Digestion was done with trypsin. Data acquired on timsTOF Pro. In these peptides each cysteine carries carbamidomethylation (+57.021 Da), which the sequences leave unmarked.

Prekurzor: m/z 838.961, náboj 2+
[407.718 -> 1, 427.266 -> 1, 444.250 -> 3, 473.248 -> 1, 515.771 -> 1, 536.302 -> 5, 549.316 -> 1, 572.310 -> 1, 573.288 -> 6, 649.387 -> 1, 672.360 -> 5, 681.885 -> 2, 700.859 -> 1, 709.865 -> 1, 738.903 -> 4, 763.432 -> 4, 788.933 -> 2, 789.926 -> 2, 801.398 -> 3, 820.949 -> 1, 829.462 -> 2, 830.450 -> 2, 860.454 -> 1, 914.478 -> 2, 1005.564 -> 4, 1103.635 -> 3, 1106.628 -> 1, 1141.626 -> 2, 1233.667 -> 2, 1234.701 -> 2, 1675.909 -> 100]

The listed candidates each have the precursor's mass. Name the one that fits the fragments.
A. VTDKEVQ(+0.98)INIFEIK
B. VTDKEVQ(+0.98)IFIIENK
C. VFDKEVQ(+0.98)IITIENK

A = VTDKEVQ(+0.98)INIFEIK. Compare the matched b and y ions: 12 for A, 9 for B and 0 for C.

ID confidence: near certain
Interpreted peaks:
  444.250 b4
  536.302 y4
  573.288 b5
  649.387 y5
  672.360 b6
  700.859 b12-NH3 2+
  738.903 y12 2+
  763.432 y6
  801.398 b7
  830.450 precursor-NH3 2+
  914.478 b8
  1005.564 y8
  1141.626 b10
  1233.667 y10